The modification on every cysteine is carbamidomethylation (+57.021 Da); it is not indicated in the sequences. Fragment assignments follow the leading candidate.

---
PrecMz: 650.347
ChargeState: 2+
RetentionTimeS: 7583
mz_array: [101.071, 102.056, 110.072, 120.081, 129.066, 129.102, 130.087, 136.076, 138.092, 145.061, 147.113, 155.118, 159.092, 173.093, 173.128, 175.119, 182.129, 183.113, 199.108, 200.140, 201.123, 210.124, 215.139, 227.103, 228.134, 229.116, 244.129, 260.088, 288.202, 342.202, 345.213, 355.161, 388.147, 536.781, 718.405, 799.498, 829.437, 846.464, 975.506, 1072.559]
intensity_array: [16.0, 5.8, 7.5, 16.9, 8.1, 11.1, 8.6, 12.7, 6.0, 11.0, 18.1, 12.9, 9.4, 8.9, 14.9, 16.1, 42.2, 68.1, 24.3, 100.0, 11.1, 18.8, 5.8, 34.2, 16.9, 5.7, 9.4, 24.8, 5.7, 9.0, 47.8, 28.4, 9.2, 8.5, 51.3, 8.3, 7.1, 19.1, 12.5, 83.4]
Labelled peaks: 175.12: y1 | 288.20: y2 | 718.41: y5 | 846.46: y6 | 975.51: y7 | 1072.56: y8 | 536.78: y8^2 | 228.13: b2 | 829.44: y6-17 | 210.12: b2-18 | 101.07: a1 | 200.14: a2 | 199.11: internal PE-28 | 227.10: internal PE | 355.16: internal PEQ | 102.06: immonium E | 120.08: immonium F | 159.09: immonium W
First choice: QVPEQPWFLR
Posterior probability: 0.99
Mods: none
Chemical formula: C62H90N16O15
Bond coverage: 6 of 9
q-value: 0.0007
Source protein: Transmembrane 9 superfamily member (CELE_ZK858.6, B3WFW5)
Location: 503-512
Order not shown by the fragments: Q1-V2, P6-F8

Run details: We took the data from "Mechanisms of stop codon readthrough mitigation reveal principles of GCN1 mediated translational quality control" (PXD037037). The study's record names Caenorhabditis elegans and Homo sapiens. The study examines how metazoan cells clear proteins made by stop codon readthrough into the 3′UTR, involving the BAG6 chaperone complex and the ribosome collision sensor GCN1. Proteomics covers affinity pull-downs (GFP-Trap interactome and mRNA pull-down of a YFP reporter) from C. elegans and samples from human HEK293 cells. The protein sample was treated with trypsin for digestion. Which instrument and fragmentation? Q Exactive HF and HCD.